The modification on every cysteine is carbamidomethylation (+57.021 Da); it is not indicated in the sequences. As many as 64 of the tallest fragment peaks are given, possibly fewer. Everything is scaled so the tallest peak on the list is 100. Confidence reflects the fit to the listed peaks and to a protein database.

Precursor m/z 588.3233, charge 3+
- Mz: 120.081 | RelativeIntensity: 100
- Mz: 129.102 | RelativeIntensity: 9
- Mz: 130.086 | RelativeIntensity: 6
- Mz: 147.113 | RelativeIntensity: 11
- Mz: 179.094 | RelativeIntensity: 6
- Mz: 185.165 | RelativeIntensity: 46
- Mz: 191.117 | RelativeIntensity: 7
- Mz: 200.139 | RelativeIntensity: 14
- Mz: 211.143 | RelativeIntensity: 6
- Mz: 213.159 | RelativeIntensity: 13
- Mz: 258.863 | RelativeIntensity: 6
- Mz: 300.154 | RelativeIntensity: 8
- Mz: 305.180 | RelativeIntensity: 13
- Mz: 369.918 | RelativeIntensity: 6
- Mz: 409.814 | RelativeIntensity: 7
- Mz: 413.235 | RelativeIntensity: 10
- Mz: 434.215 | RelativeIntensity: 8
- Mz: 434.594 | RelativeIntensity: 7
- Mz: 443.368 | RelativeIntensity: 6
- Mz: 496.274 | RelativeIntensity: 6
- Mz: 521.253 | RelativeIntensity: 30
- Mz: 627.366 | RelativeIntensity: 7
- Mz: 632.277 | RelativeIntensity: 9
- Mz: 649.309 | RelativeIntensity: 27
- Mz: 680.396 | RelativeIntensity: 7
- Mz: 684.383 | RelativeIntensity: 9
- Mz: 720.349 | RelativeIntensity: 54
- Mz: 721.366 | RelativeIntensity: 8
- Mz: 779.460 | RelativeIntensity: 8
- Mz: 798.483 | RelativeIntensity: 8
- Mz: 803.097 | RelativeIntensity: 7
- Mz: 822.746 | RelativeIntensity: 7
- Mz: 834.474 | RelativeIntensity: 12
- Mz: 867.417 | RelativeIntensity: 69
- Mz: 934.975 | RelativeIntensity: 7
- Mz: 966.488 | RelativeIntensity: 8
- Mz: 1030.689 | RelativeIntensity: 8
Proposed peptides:
1. VLGEILTAVFAQSESAK (firm)
Calculated mass: 1761.9513 Da; Precursor mass error: -1.8 ppm; Bonds covered: 8 of 16; Protein's organism: Dictyostelium discoideum; Precursor neutral mass: 1761.948 Da; Order not fixed by the main ion series: V1-L2, G3-A8, S13-E14, S15-A16
Ion assignments: 120.081 F immonium | 129.102 y1-18 | 130.086 y1-17 | 147.113 y1 | 185.165 a2 | 200.139 y2-18 | 213.159 b2 | 300.154 int LGE | 305.180 y3 | 413.235 int LGEI | 434.215 y8^2 | 521.253 y5 | 632.277 y6-17 | 649.309 y6 | 720.349 y7 | 779.460 b8-18 | 867.417 y8 | 966.488 y9

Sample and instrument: Species listed for the study: Dictyostelium discoideum and Salmonella enterica subsp. enterica serovar Typhimurium str. 14028S. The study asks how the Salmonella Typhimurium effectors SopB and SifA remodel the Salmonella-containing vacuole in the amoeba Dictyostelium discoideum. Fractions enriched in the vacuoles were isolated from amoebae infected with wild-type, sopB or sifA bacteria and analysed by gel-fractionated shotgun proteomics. Sample details: fraction: gel slice 3. Enzyme used for proteolysis: trypsin. Instrument used: Q Exactive. Fragmentation used: HCD.